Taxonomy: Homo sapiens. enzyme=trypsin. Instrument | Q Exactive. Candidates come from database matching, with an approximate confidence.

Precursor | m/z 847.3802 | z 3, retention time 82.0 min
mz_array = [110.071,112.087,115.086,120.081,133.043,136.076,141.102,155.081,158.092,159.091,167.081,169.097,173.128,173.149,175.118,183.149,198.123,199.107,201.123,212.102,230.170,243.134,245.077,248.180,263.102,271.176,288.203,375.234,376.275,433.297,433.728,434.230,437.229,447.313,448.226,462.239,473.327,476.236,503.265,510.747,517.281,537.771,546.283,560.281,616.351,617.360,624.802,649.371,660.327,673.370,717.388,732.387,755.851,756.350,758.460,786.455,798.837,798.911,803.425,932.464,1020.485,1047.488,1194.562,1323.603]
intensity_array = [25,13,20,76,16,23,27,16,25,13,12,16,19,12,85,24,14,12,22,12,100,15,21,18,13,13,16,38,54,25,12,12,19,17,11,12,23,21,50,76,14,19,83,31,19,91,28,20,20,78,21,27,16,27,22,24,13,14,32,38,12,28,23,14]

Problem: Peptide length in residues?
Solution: A total of 19 residues.

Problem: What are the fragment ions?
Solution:
112.087	Imm-R-NH3
120.081	Imm-F
133.043	Imm-C(cam)
158.092	y1-NH3
173.128	int SL-CO
175.118	y1
201.123	int SL
230.170	intact tag
243.134	int LE
245.077	int DE
263.102	int FD
271.176	y2-NH3
288.203	y2
375.234	y3
476.236	b6++
510.747	b7-H3PO4++
560.281	b8-H3PO4++
617.360	y5
624.802	b9-H3PO4++
717.388	b4-NH3
732.387	y6
755.851	b11-H3PO4++
756.350	b11-H3PO4++ M+1
803.425	y7
932.464	y8
1020.485	b7-H3PO4
1047.488	y9
1194.562	y10
1323.603	y11

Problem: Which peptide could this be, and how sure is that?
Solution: [TMT6plex]-RNFSC[Carbamidomethyl]GS[Phospho]VEFDEADLESLR, firm, 98%

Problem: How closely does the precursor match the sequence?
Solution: The error is -2.6 ppm, given a calculated m/z of 847.3824.

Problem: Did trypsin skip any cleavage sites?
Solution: Yes; the enzyme missed 1, after R1.

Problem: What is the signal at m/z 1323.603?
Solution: At m/z 1323.603 the ion is y11, which denotes the last 11 residues (EFDEADLESLR), charge 1+.

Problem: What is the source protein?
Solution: Pleckstrin homology-like domain family B member 2 (PHLDB2, Q86SQ0), residues 381 to 399.